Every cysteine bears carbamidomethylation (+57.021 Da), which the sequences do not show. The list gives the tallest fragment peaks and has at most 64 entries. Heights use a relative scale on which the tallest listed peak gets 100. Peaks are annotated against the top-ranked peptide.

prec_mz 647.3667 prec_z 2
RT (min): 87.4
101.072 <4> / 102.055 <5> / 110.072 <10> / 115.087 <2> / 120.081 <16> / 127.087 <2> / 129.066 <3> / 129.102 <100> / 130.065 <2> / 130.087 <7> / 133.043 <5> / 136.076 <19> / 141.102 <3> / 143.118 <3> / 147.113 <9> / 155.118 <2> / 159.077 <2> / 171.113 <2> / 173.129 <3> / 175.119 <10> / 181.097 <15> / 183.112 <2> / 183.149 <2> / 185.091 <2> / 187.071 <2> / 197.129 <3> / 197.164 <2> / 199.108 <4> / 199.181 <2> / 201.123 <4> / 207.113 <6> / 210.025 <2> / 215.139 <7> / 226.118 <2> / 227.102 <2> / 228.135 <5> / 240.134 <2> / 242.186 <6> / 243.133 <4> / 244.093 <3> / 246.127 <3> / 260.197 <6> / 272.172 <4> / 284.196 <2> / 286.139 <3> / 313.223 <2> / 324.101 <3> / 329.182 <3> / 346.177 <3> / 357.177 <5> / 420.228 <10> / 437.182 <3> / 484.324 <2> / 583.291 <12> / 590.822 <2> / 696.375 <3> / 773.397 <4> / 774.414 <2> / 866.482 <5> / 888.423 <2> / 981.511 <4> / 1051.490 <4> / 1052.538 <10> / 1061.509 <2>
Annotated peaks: 129.102 is y1-H2O | 130.087 is y1-NH3 | 133.043 is immonium C(cam) | 136.076 is immonium Y | 147.113 is y1 | 242.186 is b2 | 244.093 is internal-ADG | 260.197 is y2 | 284.196 is internal-GLI | 286.139 is internal-DGL | 313.223 is b3 | 357.177 is internal-ADGL | 420.228 is y3 | 437.182 is internal-IYC | 583.291 is y4 | 590.822 is y10++ | 696.375 is y5 | 866.482 is y7 | 981.511 is y8 | 1052.538 is y9
ID: LKADGLIYCLK, probability 99%
Calculated mass: 1292.7162 Da | Error: +2.0 ppm | Share of listed intensity explained: 56% | Protein: Tyrosine-protein kinase ZAP-70 (ZAP70, P43403) | Taxon: Homo sapiens | Neutral mass: 1292.719 Da | Order not fixed by the main ion series: G5-L6

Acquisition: Origin (species): Homo sapiens. Sample conditions: material: peripheral blood mononuclear cells; treatment: inflammatory stimulation plus dexamethasone; extract: cytoplasmic proteins. The sample was digested using trypsin. Tandem mass spectra were obtained by HCD.